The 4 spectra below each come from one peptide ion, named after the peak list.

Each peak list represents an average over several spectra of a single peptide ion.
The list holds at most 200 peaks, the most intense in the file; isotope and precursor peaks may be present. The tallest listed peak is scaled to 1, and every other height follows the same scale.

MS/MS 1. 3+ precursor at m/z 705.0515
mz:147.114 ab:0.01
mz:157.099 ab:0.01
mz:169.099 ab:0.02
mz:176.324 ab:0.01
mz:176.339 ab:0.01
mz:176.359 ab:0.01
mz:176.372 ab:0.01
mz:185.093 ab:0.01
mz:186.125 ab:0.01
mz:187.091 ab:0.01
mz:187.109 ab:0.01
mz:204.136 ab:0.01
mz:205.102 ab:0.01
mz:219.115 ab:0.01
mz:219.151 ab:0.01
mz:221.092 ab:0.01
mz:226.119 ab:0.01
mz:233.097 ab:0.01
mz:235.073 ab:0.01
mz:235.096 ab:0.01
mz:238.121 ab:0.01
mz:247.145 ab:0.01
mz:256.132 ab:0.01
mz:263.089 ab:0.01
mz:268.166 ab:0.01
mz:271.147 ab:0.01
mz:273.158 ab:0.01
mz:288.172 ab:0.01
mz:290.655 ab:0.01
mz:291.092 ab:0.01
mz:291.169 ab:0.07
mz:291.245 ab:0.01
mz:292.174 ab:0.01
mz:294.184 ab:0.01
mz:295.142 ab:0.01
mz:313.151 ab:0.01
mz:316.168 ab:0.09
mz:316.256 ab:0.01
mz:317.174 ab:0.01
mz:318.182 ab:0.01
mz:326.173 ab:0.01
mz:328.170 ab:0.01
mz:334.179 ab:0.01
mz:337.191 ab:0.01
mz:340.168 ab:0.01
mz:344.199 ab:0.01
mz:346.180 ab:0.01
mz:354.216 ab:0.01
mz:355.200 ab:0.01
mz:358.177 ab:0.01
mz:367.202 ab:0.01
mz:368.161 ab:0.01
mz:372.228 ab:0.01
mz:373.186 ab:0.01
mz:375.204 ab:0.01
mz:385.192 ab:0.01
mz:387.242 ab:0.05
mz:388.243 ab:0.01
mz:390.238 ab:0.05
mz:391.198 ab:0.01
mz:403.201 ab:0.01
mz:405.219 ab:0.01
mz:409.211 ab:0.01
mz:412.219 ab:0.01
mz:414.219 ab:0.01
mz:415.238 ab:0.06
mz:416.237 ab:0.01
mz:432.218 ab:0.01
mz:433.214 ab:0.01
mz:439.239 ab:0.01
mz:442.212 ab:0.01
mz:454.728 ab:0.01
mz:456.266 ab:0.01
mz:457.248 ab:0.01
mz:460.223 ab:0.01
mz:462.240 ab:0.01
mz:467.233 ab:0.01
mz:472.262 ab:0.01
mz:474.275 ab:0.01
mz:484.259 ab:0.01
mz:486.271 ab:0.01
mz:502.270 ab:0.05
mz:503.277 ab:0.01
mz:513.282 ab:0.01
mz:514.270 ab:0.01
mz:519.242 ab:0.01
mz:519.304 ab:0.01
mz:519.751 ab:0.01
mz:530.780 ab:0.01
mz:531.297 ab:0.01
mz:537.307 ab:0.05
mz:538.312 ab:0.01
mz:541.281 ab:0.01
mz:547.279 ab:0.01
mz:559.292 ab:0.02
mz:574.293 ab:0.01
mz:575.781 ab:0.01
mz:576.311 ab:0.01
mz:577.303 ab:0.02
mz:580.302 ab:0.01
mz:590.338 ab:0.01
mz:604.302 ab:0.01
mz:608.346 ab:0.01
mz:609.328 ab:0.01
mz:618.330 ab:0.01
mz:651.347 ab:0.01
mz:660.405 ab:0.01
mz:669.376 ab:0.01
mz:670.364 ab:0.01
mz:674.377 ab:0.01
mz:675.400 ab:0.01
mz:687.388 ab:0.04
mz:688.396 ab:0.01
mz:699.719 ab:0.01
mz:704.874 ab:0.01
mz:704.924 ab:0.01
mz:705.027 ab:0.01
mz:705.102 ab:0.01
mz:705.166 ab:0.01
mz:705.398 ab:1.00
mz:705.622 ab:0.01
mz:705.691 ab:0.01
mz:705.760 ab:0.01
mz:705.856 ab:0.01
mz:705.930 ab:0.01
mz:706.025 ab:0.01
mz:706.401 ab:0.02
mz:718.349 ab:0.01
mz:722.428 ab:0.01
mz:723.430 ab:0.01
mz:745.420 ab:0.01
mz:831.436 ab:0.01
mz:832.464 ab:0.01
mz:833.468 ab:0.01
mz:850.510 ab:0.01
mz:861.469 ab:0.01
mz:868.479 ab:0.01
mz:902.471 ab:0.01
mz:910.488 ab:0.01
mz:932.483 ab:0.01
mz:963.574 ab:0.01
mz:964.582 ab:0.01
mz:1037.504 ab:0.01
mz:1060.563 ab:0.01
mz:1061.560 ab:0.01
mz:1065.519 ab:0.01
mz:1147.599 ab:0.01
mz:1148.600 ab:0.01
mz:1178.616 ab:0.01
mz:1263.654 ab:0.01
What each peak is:
ion	m/z
y1	147.114
y2	294.184
y5	609.328
y6	722.428
y7	850.510
y8	963.574
b6	580.302
b6(2+)	290.655
b7	651.347
b7(2+)	326.173
b9(2+)	454.728
b10	1037.504
b10(2+)	519.242
b11(2+)	575.781
b12	1263.654
b17(2+)	910.488
y7-H2O	832.464
b13-H2O(2+)	687.388
a3	273.158
b10(2+)+i	519.751
y6+i	723.430
y7-H2O+i	833.468
y8+i	964.582
Call: GRSHAAAQEEILKLSEVFK
Reliability: 0.90
Elemental formula: C93H153N27O29

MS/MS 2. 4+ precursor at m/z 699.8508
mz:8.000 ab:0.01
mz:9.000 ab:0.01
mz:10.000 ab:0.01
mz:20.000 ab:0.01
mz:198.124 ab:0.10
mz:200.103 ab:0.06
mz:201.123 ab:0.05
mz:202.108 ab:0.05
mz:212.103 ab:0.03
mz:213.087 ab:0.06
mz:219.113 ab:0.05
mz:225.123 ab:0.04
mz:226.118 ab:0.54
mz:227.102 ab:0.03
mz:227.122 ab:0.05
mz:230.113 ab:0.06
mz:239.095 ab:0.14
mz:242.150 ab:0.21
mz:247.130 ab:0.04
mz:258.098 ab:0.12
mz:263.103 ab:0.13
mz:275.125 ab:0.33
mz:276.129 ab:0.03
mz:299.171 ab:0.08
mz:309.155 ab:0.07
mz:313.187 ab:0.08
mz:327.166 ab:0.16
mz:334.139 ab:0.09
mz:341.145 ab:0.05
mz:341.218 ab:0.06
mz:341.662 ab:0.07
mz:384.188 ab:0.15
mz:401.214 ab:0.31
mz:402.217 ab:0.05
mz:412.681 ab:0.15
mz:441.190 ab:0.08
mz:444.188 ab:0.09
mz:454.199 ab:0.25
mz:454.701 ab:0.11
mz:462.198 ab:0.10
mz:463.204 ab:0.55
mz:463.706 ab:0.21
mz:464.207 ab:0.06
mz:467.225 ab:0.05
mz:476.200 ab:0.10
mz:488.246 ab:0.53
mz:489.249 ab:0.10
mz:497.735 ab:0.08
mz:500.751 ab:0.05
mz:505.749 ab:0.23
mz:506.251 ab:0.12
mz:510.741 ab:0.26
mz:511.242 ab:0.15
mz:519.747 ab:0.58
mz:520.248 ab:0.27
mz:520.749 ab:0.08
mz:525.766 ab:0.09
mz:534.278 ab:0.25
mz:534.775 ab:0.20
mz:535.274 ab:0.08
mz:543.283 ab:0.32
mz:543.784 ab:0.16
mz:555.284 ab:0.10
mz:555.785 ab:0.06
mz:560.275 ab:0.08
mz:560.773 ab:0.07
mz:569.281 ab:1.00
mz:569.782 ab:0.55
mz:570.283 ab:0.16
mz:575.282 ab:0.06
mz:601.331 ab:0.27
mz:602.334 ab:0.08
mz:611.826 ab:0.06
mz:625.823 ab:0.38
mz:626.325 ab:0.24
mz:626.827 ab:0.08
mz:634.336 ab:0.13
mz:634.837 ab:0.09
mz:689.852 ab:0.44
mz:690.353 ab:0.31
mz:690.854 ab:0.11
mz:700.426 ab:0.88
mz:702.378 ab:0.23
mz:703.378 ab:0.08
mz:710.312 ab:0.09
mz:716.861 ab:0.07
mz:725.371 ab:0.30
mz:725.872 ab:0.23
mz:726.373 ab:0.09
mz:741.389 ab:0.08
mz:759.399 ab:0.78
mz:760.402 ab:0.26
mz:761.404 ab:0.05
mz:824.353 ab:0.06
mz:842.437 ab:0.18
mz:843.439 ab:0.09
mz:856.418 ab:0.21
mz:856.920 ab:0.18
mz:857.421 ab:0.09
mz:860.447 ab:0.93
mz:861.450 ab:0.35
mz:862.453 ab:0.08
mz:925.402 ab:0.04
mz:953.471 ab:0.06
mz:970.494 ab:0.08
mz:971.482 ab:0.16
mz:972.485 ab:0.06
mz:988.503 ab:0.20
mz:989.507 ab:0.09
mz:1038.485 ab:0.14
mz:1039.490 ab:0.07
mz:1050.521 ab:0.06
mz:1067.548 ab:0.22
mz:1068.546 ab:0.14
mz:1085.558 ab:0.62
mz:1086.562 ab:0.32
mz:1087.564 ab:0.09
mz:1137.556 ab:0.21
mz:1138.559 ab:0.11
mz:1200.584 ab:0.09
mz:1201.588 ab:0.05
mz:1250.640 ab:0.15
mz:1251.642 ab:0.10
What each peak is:
ion	m/z
y3	401.214
y4	488.246
y5	601.331
y6	702.378
y7	759.399
y8	860.447
y9	988.503
y10	1085.558
y10(2+)	543.283
y11	1200.584
b2	275.125
b4	476.200
b6	710.312
b7	824.353
b7(2+)	412.681
b8	925.402
b8(2+)	463.204
b9	1038.485
b9(2+)	519.747
b10	1137.556
b10(2+)	569.281
b11	1250.640
b11(2+)	625.823
b12(2+)	689.852
b13(2+)	725.371
b15(2+)	856.418
y3-NH3	384.188
y7-H2O	741.389
y8-H2O	842.437
y9-H2O	970.494
y9-NH3	971.482
y10-H2O	1067.548
y10-H2O(2+)	534.278
b8-H2O(2+)	454.199
b9-H2O(2+)	510.741
b10-H2O(2+)	560.275
b13-NH3(2+)	716.861
a2	247.130
int. PQ-CO	198.124
int. QA	200.103
int. LS	201.123
int. NP	212.103
int. DP	213.087
int. AF	219.113
int. PQ	226.118
int. PE	227.102
int. QT	230.113
int. LQ	242.150
int. FD	263.103
int. PQT-H2O	309.155
int. LQA	313.187
int. PQT	327.166
int. AFD	334.139
int. DPQ	341.145
int. VLQ	341.218
int. QAFD	462.198
int. PQ+i	227.122
b2+i	276.129
y3+i	402.217
b8-H2O(2+)+i	454.701
b8(2+)+i	463.706
b8(2+)+2i	464.207
y4+i	489.249
b9-H2O(2+)+i	511.242
b9(2+)+i	520.248
b9(2+)+2i	520.749
y10-H2O(2+)+i	534.775
y10-H2O(2+)+2i	535.274
y10(2+)+i	543.784
b10-H2O(2+)+i	560.773
b10(2+)+i	569.782
b10(2+)+2i	570.283
y5+i	602.334
b11(2+)+i	626.325
b11(2+)+2i	626.827
b12(2+)+i	690.353
b12(2+)+2i	690.854
y6+i	703.378
b13(2+)+i	725.872
b13(2+)+2i	726.373
y7+i	760.402
y7+2i	761.404
y8-H2O+i	843.439
b15(2+)+i	856.920
b15(2+)+2i	857.421
y8+i	861.450
y8+2i	862.453
y9-NH3+i	972.485
y9+i	989.507
b9+i	1039.490
y10-H2O+i	1068.546
y10+i	1086.562
y10+2i	1087.564
b10+i	1138.559
y11+i	1201.588
b11+i	1251.642
Call: HHSNPHNTIVLQAFDPQTGTLSPER
Reliability: 0.99
Elemental formula: C121H186N38O39

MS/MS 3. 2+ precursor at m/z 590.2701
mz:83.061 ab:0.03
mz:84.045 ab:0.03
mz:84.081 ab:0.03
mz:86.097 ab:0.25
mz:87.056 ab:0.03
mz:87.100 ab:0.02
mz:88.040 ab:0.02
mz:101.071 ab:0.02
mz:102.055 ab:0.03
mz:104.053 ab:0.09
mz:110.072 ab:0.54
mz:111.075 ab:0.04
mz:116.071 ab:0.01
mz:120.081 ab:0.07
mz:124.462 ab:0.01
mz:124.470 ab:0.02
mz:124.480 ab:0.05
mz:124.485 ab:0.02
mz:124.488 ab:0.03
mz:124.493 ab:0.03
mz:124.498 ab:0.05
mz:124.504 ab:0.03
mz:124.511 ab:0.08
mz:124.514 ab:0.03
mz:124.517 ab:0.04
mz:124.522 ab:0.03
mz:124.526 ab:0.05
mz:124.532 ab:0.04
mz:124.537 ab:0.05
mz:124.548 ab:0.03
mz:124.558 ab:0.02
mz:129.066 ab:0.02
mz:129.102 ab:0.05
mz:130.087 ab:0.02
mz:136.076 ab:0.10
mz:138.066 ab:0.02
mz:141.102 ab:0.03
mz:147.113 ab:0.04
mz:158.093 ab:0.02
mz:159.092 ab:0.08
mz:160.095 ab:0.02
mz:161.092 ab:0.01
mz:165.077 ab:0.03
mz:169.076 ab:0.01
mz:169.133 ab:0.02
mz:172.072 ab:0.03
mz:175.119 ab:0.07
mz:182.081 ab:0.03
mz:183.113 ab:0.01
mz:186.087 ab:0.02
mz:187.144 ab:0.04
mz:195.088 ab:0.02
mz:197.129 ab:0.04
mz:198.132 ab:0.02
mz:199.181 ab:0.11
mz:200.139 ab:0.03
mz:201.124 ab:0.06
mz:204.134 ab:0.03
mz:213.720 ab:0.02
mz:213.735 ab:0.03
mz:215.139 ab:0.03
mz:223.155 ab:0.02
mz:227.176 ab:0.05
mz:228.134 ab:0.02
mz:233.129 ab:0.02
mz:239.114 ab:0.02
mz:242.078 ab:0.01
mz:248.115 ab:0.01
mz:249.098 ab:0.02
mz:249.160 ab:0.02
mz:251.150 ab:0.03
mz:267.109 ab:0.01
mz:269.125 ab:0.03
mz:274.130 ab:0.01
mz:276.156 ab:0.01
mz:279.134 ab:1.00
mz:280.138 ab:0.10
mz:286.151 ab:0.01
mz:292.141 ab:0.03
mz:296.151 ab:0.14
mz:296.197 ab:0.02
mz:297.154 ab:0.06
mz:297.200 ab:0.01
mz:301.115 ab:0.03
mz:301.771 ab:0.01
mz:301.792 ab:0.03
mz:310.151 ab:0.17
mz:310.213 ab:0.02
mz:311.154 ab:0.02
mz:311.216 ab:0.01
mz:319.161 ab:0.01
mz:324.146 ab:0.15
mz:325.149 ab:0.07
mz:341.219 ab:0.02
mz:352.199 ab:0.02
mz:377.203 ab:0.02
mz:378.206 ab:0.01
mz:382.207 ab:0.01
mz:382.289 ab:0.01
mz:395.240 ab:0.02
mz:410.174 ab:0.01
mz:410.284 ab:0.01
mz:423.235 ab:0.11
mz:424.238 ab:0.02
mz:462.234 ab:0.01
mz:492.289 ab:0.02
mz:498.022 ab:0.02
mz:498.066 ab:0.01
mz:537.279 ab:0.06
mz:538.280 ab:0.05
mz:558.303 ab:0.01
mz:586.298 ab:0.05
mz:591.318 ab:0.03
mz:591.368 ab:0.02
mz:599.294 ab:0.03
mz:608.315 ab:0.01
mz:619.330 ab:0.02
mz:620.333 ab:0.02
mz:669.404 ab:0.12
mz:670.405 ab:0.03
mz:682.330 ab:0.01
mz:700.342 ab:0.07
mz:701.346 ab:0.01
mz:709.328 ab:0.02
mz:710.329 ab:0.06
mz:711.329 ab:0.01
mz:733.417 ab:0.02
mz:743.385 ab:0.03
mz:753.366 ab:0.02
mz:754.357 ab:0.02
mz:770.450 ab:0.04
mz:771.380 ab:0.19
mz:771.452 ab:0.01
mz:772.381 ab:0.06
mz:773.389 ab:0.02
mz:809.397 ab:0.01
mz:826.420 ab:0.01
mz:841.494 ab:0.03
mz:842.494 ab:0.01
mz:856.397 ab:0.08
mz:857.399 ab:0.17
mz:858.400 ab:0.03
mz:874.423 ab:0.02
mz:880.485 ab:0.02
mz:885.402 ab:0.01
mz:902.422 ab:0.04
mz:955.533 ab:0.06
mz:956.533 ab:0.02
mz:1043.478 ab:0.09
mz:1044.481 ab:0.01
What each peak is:
ion	m/z
y1	175.119
y4	537.279
y6	709.328
y7	856.397
b2	324.146
y1-NH3	158.093
y2-NH3	286.151
a2	296.151
immonium Q-NH3	84.045
immonium D	88.040
immonium Q	101.071
immonium H	110.072
immonium F	120.081
immonium Y	136.076
immonium W	159.092
immonium H+i	111.075
immonium W+i	160.095
a2+i	297.154
b2+i	325.149
Call: HWFGDYAQR
Reliability: 0.99
Elemental formula: C55H70N16O14

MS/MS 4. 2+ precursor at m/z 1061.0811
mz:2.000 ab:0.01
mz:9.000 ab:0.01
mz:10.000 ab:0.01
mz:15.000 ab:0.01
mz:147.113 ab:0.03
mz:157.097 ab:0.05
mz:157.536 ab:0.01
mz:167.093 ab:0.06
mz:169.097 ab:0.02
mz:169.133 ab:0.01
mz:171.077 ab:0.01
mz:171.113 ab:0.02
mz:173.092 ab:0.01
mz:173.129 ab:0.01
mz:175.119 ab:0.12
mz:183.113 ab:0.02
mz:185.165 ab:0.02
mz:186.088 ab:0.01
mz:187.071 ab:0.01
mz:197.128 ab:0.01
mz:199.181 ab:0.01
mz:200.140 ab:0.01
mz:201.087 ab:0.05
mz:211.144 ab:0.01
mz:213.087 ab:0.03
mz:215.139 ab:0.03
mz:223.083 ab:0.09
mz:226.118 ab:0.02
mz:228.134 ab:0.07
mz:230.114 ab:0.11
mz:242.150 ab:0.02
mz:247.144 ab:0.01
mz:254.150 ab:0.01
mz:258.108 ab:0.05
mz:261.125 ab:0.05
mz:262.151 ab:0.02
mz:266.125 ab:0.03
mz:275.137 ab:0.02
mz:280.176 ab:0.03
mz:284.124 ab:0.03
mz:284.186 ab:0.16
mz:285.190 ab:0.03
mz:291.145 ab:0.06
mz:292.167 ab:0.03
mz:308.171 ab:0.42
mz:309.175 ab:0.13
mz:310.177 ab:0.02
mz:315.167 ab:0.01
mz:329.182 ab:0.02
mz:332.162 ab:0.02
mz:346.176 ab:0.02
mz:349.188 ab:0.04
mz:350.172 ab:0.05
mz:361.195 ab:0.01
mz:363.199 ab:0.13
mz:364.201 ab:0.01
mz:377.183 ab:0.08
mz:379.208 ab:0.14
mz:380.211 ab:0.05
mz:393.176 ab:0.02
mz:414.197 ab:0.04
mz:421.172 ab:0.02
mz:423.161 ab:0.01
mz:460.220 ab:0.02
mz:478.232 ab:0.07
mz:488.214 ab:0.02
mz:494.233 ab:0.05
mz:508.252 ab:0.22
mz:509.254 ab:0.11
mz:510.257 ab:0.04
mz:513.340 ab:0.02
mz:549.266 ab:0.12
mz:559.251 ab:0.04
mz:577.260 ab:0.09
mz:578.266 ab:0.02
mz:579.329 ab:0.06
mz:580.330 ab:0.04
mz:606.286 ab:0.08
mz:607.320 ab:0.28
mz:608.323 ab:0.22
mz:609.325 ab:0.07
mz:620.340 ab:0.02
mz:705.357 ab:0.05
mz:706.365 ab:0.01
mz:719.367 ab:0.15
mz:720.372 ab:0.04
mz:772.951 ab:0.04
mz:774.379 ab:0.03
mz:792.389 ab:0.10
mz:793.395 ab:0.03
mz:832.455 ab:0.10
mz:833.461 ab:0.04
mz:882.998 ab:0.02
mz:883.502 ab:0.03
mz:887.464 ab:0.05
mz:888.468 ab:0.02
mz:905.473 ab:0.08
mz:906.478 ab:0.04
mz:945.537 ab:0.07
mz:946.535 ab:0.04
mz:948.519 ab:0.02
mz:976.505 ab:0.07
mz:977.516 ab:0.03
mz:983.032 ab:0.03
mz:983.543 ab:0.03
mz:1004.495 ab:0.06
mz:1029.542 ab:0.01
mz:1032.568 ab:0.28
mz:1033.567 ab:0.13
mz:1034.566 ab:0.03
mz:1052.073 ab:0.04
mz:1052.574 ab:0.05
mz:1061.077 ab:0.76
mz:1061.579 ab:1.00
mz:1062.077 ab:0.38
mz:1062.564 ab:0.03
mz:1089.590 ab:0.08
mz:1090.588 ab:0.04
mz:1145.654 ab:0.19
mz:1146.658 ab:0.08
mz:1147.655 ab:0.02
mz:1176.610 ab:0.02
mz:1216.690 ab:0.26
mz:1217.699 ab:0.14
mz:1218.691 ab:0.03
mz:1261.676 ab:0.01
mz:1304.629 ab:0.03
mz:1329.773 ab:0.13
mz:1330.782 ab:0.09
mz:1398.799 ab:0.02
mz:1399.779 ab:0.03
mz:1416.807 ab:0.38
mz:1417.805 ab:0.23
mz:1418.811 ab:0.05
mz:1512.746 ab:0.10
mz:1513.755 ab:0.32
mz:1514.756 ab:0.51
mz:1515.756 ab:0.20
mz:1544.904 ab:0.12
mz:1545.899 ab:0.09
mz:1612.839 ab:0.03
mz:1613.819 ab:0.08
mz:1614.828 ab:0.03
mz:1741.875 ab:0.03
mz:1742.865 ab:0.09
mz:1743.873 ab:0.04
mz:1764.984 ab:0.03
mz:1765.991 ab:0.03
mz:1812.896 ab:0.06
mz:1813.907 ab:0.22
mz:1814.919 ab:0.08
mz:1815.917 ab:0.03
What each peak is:
ion	m/z
y1	175.119
y2	262.151
y3	363.199
y5	606.286
y6	719.367
y7	832.455
y8	945.537
y9	1032.568
y10	1145.654
y11	1216.690
y12	1329.773
y13	1416.807
y14	1544.904
y14(2+)	772.951
y16	1764.984
y16(2+)	882.998
y18(2+)	983.032
b2	157.097
b3	228.134
b5	414.197
b6	577.260
b7	705.357
b8	792.389
b9	905.473
b10	976.505
b11	1089.590
y3-NH3	346.176
y4-H2O	460.220
y13-H2O	1398.799
y13-NH3	1399.779
b6-H2O	559.251
b8-H2O	774.379
b9-H2O	887.464
a3	200.140
a6	549.266
a10	948.519
precursor-H2O(2+)	1052.073
precursor(2+)	1061.077
int. VA	171.113
int. AE-CO	173.092
int. EG	187.071
int. AE	201.087
int. LQ	242.150
int. AEG	258.108
int. YK	292.167
int. GYK	349.188
int. AEGY	421.172
int. EGYK	478.232
y3+i	364.201
b6+i	578.266
b7+i	706.365
y6+i	720.372
b8+i	793.395
y7+i	833.461
y16(2+)+i	883.502
b9-H2O+i	888.468
b9+i	906.478
y8+i	946.535
b10+i	977.516
y18(2+)+i	983.543
y9+i	1033.567
y9+2i	1034.566
precursor-H2O(2+)+i	1052.574
precursor(2+)+i	1061.579
precursor(2+)+2i	1062.077
precursor(2+)+3i	1062.564
b11+i	1090.588
y10+i	1146.658
y10+2i	1147.655
y11+i	1217.699
y11+2i	1218.691
y12+i	1330.782
y13+i	1417.805
y13+2i	1418.811
y14+i	1545.899
y16+i	1765.991
Call: GVAEGYKSLAISLILQDTSR
Reliability: 0.99
Elemental formula: C93H157N25O31

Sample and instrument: Species sampled: Escherichia coli. Ions fragmented via HCD.